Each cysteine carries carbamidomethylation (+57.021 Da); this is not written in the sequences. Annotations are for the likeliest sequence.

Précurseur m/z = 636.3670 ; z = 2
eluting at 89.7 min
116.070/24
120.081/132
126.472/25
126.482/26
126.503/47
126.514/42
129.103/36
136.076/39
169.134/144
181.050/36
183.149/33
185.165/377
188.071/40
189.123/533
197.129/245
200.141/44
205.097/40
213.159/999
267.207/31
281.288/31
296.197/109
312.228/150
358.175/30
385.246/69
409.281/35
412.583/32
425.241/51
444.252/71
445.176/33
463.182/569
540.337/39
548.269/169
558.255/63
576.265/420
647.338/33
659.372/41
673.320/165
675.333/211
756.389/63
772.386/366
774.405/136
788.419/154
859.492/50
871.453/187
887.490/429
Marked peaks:
189.12  y2
385.25  y4
213.16  b2
312.23  b3
409.28  b4
659.37  b6
774.41  b7
887.49  b8
756.39  b7-H2O
185.17  a2
859.49  a8
169.13  int. VP-CO
197.13  int. VP
296.20  int. PVV
425.24  int. DLPV
463.18  int. PSYD
576.27  int. PSYDL
673.32  int. PSYDLP
136.08  immonium Y
Top hit: VLVPSYDLPVVA (0.99)
Bond coverage: 7 of 11 | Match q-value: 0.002 | Organism: Sordaria macrospora | Cleavage: one end was not made by the enzyme | Order taken from the database: V1-L2, S5-Y6, P9-V10, V11-A12

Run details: Biological source: Sordaria macrospora. The sample: strain: R19027 (wild type); genotype: wild type; genome: PRJNA391581; material: mycelium; time: 7 days; medium: BMM liquid medium; method: trypsin digestion, pH 8. The peptides result from digestion with trypsin.